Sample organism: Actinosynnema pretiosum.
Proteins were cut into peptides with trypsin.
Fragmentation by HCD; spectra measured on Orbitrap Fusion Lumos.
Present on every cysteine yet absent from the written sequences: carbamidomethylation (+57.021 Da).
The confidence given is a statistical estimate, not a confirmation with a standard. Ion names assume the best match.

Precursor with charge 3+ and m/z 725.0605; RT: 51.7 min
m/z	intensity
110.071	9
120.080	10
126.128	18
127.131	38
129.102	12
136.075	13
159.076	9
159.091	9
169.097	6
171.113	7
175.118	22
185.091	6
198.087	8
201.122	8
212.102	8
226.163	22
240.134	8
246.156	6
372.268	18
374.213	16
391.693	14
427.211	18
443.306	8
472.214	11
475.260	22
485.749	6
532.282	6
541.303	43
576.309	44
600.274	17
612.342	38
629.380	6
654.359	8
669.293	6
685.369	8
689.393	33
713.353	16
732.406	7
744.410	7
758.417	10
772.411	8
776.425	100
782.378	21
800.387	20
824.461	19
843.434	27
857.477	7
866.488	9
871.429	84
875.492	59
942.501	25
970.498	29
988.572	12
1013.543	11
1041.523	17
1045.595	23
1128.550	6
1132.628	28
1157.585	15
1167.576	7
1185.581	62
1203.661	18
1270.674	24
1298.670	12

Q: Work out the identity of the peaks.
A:
175.118	y1 +R
246.156	y2 +A
374.213	y4 +GA
475.260	y5 +T
576.309	y6 +T
689.393	y7 +L
776.425	y8 +S
875.492	y9 +V
988.572	y10 +L
1045.595	y11 +G
1132.628	y12 +S
1203.661	y13 +A
472.214	b4
600.274	b5 +Q
713.353	b6 +L
800.387	b7 +S
871.429	b8 +A
970.498	b9 +V
485.749	b9++
1041.523	b10 +A
1128.550	b11 +S
1185.581	b12 +G
1298.670	b13 +L
758.417	y8-H2O
857.477	y9-H2O
942.501	y20-H2O++
782.378	b7-H2O
391.693	b7-H2O++
427.211	b8-H2O++
1167.576	b12-H2O
843.434	a8
1157.585	a12
1270.674	a13
159.076	int(SA)
171.113	int(AV)
201.122	int(LS)

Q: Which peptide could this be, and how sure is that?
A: DRAEQLSAVASGLVSLTTGAAR
How sure: 99%

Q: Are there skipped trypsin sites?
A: 1 skipped, after R2.

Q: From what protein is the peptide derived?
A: Roadblock/LC7 domain-containing protein (KCV87_18240, A0AA45L285), residues 46 to 67.